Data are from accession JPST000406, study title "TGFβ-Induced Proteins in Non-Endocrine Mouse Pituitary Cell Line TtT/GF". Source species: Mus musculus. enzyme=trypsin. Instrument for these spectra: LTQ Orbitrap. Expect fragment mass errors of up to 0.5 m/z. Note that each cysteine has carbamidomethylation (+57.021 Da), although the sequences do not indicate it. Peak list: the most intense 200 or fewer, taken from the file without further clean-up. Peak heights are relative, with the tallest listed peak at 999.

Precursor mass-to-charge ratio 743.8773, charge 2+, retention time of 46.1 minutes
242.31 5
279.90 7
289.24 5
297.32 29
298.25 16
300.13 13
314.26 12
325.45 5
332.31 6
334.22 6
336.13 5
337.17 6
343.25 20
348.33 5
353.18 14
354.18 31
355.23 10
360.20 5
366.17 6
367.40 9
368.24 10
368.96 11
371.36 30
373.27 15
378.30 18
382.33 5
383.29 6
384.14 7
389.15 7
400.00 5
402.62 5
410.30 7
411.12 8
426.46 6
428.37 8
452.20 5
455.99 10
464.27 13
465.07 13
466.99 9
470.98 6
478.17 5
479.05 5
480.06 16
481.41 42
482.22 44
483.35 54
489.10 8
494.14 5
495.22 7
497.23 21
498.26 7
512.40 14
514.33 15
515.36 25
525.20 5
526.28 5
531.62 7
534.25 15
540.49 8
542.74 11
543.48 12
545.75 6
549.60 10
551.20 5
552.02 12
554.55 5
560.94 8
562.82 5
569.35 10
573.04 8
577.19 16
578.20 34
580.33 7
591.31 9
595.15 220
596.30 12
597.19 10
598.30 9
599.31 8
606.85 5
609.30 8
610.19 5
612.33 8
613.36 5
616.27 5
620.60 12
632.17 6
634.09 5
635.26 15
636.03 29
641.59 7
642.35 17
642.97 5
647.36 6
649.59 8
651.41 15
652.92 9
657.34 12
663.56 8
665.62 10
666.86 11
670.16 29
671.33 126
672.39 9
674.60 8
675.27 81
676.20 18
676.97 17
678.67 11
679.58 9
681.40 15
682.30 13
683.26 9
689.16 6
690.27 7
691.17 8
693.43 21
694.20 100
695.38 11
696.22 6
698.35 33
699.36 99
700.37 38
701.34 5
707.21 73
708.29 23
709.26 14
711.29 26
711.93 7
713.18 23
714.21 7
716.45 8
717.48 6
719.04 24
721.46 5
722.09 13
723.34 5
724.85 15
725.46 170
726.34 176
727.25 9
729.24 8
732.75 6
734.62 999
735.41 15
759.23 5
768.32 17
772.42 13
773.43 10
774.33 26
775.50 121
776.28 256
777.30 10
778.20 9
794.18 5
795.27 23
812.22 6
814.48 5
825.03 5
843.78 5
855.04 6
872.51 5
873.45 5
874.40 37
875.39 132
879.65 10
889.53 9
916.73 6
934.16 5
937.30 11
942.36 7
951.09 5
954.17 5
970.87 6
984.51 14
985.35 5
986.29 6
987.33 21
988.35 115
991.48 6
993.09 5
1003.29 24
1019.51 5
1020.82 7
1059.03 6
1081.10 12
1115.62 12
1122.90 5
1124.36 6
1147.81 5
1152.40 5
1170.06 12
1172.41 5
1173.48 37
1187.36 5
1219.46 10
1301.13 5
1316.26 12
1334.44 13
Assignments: b5-NH3+ = 482.22 | y5-H2O+ = 497.23 | y5-H2O+ 13C = 498.26 | y5+ = 515.36 | y11-H2O++ = 578.20 | b6-NH3+ = 595.15 | b6-NH3+ 13C = 596.30 | y13-H2O++ or y13-NH3++ = 671.33 | y6+ = 675.27 | y6+ 13C = 676.20 | b7-H2O+ = 693.43 | b7-NH3+ = 694.20 | b7-NH3+ 13C = 695.38 | b7+ = 711.29 | p-H2O++ = 734.62 | y7+ = 776.28 | y7+ 13C = 777.30 | b8-NH3+ = 795.27 | y8+ = 875.39 | y9+ = 988.35 | y11+ = 1173.48
Best hit: QGQGQLVTCSGAFK[+6.0201]
Estimated probability: 99%
Mods: a heavy SILAC label on K14; Chemical formula: C56[13C]6H101N19O21S; Protein match: DNA damage-binding protein 1 (Ddb1, Q3U1J4); Taxon: Mus musculus; Residues the ladder does not order: Q1-Q3, G4-Q5, S10-K14